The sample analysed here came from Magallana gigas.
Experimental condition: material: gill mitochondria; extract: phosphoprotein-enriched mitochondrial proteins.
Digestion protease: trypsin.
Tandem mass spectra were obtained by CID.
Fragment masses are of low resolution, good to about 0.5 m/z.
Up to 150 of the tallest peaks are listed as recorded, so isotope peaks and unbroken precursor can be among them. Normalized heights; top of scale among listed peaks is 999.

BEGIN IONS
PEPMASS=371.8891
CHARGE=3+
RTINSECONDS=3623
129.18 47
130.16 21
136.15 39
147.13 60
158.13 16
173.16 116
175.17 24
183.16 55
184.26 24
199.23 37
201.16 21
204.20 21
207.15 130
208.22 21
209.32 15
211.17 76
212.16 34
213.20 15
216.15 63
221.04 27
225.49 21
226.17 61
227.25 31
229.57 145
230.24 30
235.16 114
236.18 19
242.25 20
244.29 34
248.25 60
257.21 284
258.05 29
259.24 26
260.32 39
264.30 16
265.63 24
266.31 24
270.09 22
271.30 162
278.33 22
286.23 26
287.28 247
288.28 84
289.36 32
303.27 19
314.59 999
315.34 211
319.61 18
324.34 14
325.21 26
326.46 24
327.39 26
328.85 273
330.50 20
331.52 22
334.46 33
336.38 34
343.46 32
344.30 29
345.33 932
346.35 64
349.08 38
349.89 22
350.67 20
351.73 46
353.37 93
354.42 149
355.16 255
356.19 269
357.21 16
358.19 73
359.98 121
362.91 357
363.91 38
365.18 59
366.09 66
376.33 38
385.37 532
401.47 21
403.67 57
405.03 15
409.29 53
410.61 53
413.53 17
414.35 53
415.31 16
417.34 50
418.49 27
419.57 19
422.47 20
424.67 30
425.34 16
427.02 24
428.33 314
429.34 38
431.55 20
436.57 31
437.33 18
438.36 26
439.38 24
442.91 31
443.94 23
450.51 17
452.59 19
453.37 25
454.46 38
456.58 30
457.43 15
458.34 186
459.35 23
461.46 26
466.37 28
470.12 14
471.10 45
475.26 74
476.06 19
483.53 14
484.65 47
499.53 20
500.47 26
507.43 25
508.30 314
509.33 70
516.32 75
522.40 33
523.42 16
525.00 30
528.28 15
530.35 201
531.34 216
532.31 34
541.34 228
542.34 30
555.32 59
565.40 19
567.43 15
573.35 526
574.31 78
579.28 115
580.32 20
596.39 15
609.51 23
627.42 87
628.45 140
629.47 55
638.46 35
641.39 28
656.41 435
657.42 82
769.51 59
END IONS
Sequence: GD[+14.0157]KLLDIPTK - toss-up, 55% / GDK[+14.0157]LLDIPTK - long shot, 30%
Labelled peaks (best match):
147.13 → y1
173.16 → y3++
248.25 → y2
271.30 → b5++
287.28 → y5++ or a3
315.34 → b3
328.85 → b6++
345.33 → y3
385.37 → b7++
428.33 → b4
429.34 → b4 13C
458.34 → y4
459.35 → y4 13C
541.34 → b5
542.34 → b5 13C
573.35 → y5
574.31 → y5 13C
656.41 → b6
657.42 → b6 13C
769.51 → b7